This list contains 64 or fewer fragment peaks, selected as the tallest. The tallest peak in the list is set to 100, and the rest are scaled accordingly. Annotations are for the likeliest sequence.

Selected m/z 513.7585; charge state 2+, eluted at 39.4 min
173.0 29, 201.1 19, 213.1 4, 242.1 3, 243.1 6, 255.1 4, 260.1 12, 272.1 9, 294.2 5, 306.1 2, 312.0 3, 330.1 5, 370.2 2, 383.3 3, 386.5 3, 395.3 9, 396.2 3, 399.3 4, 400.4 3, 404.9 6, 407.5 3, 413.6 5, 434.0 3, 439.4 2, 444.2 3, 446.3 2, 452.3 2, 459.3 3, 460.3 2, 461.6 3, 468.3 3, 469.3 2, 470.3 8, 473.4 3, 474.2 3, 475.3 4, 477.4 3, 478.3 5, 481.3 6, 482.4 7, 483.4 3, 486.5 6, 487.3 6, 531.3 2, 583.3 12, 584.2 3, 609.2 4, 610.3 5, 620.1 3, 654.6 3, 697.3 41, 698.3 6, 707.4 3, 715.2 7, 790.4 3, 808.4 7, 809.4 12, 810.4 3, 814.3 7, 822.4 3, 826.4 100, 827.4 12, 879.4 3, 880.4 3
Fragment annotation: y7 at 826.4, y6 at 697.3, a2 at 173.0, b2 at 201.1, y5 at 583.3, y7-NH3 at 809.4, y7 isotope at 827.4, y3 at 395.3, y8^2 at 470.3, y7-H2O at 808.4, y6 isotope at 698.3, b3 at 330.1, y4-H2O at 478.3, y2 at 294.2, y3 isotope at 396.2, b4 at 444.2, y7-NH3 isotope at 810.4, y5 isotope at 584.2, b5 at 531.3
Top candidate: SLENSTTFK
Posterior probability: 99%
Mods: none
Chemical formula: C44H71N11O17
Calculated monoisotopic mass: 1025.5029 Da
Mass error: -0.5 ppm
Share of listed intensity explained: 61%
Bonds covered: 7 of 8
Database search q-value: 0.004
Precursor neutral mass: 1025.502 Da
Termini: one end was not made by the enzyme
Order taken from the database: F8-K9

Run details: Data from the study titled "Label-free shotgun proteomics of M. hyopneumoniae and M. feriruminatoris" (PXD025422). Species in the dataset: Mesomycoplasma hyopneumoniae 232 and Mycoplasma feriruminatoris. Conditions of this sample: strain: 232; material: cells; medium: Hayflick medium without glucose with 0.5% sodium pyruvate; time: 48 h growth. The digestion used trypsin. Instrument = LTQ Orbitrap Velos; fragmentation = CID. MS2 resolution: low (0.5 m/z tolerance).